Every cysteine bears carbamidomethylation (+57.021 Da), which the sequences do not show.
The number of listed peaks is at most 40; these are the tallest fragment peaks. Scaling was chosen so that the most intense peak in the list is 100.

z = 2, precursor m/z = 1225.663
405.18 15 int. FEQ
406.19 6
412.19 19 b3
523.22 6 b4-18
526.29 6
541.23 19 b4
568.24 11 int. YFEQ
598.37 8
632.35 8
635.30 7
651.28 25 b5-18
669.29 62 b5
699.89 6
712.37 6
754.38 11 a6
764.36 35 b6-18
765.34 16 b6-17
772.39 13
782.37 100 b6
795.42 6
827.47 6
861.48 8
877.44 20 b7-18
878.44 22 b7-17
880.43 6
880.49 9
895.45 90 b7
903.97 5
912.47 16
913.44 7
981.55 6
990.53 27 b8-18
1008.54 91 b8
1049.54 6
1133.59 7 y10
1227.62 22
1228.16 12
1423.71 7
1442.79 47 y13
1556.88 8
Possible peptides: {"TYFEQIILPLVDTDLGSWVLK": 0.90}
Modifications: none
Chemical formula: C117H180N24O33
Matched intensity: 77%
Observed mass: 2449.311 Da
Residues whose order the peaks leave open: T1-F3, P9-V11, D12-K21

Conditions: Sample from Adineta vaga. Sample conditions: material: whole animal soluble protein extract. Digestion enzyme: trypsin. Recorded on timsTOF Pro.